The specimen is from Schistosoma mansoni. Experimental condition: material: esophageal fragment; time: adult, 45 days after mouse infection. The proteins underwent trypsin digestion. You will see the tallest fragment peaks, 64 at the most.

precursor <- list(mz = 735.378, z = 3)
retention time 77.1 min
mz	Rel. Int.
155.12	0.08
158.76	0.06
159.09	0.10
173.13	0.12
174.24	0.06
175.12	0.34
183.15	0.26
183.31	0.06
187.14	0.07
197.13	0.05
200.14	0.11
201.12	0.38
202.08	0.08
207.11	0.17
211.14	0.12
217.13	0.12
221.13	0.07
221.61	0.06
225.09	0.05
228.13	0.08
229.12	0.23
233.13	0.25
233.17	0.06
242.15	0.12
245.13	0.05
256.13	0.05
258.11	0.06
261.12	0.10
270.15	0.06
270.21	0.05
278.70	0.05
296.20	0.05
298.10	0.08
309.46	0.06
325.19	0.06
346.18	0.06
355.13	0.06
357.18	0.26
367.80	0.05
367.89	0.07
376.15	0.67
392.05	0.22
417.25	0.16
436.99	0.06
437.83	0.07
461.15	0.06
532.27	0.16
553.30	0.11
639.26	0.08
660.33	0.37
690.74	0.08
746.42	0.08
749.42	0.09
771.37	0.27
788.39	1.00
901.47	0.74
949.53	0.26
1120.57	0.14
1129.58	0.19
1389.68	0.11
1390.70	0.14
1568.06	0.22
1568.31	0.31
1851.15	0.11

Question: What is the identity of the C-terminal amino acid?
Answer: Arginine, R.

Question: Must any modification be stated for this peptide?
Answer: No, none.

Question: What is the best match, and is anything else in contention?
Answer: VEQLTPFPYDLIQQDLER
Posterior probability: 0.99
Alternatives: none

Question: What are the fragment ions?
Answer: 175.12 [y1], 201.12 [a2], 217.13 [int PF-CO], 229.12 [b2], 233.13 [int PY-CO], 242.15 [int QL], 245.13 [int PF], 258.11 [int EQ], 261.12 [int PY], 346.18 [int TPF], 357.18 [b3], 376.15 [int PYD], 417.25 [y3], 532.27 [y4], 553.30 [b5-H2O], 660.33 [y5], 771.37 [y6-NH3], 788.39 [y6], 901.47 [y7], 1129.58 [y9]

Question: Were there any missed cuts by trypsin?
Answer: Missed sites: 0.

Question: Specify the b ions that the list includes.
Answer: b2 and b3.

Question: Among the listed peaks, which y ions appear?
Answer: y1, y3, y4, y5, y6, y7 and y9.

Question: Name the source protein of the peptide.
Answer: 2-oxoglutarate dehydrogenase complex component E1 (A0A3Q0KF78), residues 908 to 925.